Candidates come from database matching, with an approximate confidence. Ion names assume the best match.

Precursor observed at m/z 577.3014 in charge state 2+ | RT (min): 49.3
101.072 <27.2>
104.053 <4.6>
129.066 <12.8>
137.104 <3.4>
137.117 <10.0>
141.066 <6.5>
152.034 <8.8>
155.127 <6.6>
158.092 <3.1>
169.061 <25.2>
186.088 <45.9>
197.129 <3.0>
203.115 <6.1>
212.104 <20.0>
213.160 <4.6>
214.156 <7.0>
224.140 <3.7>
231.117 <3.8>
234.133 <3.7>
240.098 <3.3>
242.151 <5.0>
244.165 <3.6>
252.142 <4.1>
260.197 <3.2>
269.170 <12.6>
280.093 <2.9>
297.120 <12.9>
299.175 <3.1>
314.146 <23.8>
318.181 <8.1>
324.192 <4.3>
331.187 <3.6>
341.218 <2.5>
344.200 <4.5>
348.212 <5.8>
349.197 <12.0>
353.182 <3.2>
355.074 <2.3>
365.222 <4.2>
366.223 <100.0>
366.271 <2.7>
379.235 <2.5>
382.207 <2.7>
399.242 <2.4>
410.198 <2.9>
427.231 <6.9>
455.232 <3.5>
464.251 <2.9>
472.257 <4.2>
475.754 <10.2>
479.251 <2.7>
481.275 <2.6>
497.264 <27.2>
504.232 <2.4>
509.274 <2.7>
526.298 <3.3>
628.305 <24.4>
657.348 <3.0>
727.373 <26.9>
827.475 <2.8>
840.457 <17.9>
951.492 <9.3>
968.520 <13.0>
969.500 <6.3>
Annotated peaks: 155.13 is y1; 269.17 is y2; 366.22 is y3; 497.26 is y4; 628.31 is y5; 727.37 is y6; 840.46 is y7; 968.52 is y8; 186.09 is b2; 314.15 is b3; 427.23 is b4; 526.30 is b5; 137.12 is y1-H2O; 252.14 is y2-NH3; 348.21 is y3-H2O; 349.20 is y3-NH3; 479.25 is y4-H2O; 951.49 is y8-NH3; 169.06 is b2-NH3; 297.12 is b3-NH3; 509.27 is b5-NH3; 158.09 is a2; 212.10 is internal PN; 213.16 is internal LV; 214.16 is internal QL-CO; 231.12 is internal VM; 242.15 is internal QL; 341.22 is internal QLV; 344.20 is internal LVM; 472.26 is internal QLVM; 101.07 is Q immonium; 104.05 is M immonium
Proposed peptide: GQQLVMMPNK(+8.01), probability 99%
PTMs: a heavy SILAC label on K10; Calculated monoisotopic mass: 1152.5875 Da; Precursor error: +0.7 ppm; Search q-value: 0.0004; Observed mass: 1152.588 Da; Stretches of unproven order: G1-Q2

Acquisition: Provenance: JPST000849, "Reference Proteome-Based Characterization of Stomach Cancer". The analysed material came from Homo sapiens. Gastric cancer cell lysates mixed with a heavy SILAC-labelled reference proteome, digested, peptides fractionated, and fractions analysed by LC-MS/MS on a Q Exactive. Recorded for this sample: strain: MKN-45; material: cells; health: stomach cancer; fraction: fraction 7. The sample was digested using trypsin. Spectra were recorded on Q Exactive using HCD fragmentation.